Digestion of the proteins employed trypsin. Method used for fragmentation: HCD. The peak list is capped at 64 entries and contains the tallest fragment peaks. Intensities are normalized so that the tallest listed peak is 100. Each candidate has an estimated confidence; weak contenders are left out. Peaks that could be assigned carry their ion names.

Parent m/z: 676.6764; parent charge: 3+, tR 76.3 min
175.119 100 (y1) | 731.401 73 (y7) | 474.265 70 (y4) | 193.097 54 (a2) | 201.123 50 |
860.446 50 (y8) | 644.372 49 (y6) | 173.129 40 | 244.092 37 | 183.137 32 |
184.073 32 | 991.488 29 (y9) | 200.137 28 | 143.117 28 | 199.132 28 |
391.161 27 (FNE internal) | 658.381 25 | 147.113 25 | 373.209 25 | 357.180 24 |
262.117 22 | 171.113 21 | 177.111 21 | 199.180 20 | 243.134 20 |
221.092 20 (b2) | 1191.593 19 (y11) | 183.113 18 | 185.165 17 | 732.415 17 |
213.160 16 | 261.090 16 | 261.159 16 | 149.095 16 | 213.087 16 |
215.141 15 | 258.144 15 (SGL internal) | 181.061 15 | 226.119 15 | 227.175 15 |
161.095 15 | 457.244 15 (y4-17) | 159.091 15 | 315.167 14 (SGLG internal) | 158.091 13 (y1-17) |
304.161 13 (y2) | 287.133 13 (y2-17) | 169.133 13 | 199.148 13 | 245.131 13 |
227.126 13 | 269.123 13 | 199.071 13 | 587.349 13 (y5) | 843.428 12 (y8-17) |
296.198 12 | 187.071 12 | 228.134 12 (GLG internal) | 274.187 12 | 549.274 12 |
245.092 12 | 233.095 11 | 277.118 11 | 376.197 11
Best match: GYFNELISLMESGLGLER (prob. 99%)
PTMs: none | Molecular formula: C90H142N22O29S | Theoretical neutral mass: 2027.0034 Da | Mass error: +2.0 ppm | Intensity explained: 41% | Bond coverage: 10 of 17 | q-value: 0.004 | Measured neutral mass: 2027.007 Da | Residues the ladder does not order: G1-Y2, F3-I7, S8-L9, G15-L16